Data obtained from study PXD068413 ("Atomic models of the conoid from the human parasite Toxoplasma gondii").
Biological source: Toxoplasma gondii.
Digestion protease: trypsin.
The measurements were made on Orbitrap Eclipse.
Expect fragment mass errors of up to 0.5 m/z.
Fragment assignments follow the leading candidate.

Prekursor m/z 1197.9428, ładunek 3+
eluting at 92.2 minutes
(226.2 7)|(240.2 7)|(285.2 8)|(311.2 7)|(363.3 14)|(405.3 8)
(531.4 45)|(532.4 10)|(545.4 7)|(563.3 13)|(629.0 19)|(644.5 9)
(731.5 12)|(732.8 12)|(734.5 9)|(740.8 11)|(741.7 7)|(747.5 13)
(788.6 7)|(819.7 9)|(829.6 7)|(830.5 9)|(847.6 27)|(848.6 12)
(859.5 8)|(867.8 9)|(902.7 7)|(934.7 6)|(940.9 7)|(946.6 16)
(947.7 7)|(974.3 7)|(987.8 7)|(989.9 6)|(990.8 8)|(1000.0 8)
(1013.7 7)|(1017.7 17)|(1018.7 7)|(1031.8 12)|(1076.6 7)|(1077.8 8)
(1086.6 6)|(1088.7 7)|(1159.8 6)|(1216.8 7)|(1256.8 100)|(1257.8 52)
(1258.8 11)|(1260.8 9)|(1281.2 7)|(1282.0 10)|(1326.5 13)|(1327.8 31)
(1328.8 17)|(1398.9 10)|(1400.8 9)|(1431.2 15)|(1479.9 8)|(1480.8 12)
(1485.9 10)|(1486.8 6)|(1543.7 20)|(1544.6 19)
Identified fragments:
b3: 285.2
y3: 363.3
y5: 531.4
y5 isotope: 532.4
y13++: 629.0
y6: 644.5
y7: 731.5
b8: 734.5
b9-H2O: 829.6
b9-NH3: 830.5
b9: 847.6
b9 isotope: 848.6
y8: 859.5
y9: 946.6
y9 isotope: 947.7
b20-H2O++: 974.3
b11-H2O: 1013.7
y10: 1017.7
b11: 1031.8
y11: 1088.7
y12: 1159.8
y13: 1256.8
y13 isotope: 1257.8
y27++: 1281.2
y14: 1327.8
y14 isotope: 1328.8
y15: 1398.9
b31++: 1431.2
y16: 1485.9
y16 isotope: 1486.8
Possible identities:
1. GNLPPPASLPSPPGFAFTESAASAAPAAASQSLPATSR [90%]
Modifications: none
Elemental formula: C159H247N43O52
Error: +1.7 ppm
Explained intensity: 62%
Protein match: ER membrane protein complex subunit 4 (TGME49_259000, A0A125YWT1)
Residues: 31-68
Precursor neutral mass: 3590.807 Da